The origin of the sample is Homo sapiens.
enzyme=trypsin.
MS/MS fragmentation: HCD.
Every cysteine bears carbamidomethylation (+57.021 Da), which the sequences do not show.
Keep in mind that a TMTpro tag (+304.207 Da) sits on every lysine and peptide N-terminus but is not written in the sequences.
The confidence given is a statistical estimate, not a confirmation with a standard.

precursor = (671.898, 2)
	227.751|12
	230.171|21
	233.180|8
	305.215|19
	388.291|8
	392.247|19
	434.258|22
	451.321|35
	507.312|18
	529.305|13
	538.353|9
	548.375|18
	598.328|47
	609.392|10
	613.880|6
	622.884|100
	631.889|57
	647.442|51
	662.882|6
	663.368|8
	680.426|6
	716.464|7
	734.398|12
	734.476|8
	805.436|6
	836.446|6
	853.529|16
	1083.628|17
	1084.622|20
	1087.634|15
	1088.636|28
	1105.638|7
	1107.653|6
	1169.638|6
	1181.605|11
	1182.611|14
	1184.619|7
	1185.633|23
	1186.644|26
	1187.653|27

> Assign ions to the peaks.
451.321: y1 +K, 538.353: y2 +S, 609.392: y3 +A, 680.426: y4 +A, 434.258: b1 +E, 663.368: b3 +TQ, 734.398: b4 +A, 805.436: b5 +A, 507.312: a2, 662.882: parent-H2O++, 305.215: intact tag

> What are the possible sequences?
ETQAASK [0.99]

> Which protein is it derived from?
AT-rich interactive domain-containing protein 3B (ARID3B, Q8IVW6), residues 114 to 120.

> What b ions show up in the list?
b1, b3, b4 and b5.

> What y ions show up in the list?
y1, y2, y3 and y4.

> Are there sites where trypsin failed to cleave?
No.